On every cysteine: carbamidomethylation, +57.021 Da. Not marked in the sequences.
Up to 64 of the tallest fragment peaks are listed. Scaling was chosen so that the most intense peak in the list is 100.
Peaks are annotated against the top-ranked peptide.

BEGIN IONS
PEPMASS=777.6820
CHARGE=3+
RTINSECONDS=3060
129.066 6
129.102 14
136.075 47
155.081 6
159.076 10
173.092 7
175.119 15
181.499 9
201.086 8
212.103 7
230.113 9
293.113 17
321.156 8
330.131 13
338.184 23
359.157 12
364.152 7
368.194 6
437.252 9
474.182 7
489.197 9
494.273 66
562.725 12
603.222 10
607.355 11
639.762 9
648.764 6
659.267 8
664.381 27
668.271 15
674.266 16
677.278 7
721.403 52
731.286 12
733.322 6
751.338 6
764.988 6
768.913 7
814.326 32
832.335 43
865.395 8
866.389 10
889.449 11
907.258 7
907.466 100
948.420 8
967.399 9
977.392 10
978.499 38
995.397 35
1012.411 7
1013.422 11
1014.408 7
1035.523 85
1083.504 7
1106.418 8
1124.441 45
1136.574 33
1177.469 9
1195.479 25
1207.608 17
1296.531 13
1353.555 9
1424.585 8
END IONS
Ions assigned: 907.466: y9, 1035.523: y11, 494.273: y4, 721.403: y7, 136.075: immonium Y, 1124.441: b10, 832.335: b8, 978.499: y10, 995.397: b9, 1136.574: y12, 814.326: b8-H2O, 664.381: y6, 1195.479: b11, 338.184: y2, 1207.608: y13, 293.113: b5-H2O^2, 674.266: b6, 668.271: b13-H2O^2, 175.119: y1, 1296.531: b12, 359.157: b3, 562.725: b10^2, 731.286: b7, 889.449: y9-H2O, 607.355: y5, 159.076: int GT, 977.392: b9-H2O, 603.222: b5, 1353.555: b13, 489.197: b9-H2O^2, 437.252: y3, 230.113: int AGT, 639.762: b12-H2O^2, 1177.469: b11-H2O, 967.399: a9, 321.156: y2-NH3, 1424.585: b14, 1106.418: b10-H2O, 201.086: int EA, 212.103: int AGT-H2O, 173.092: int AT, 364.152: int YEA, 474.182: b4, 677.278: b13^2, 155.081: int AT-H2O, 129.066: int AG, 648.764: b12^2
Rank 1: KDDDEAGTYEATGAEGGGIGVYR, 99%
Matched intensity: 88%; Cleavages seen: 19 of 22; Taxon: Toxoplasma gondii; Precursor neutral mass: 2330.024 Da

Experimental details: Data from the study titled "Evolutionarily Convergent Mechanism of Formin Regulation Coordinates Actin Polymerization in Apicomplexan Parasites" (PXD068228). Taxon: Toxoplasma gondii ME49. Experimental condition: strain: ME49; extract: in-gel tryptic digest. Protein digestion was performed with trypsin. The measurements were made on Orbitrap Eclipse.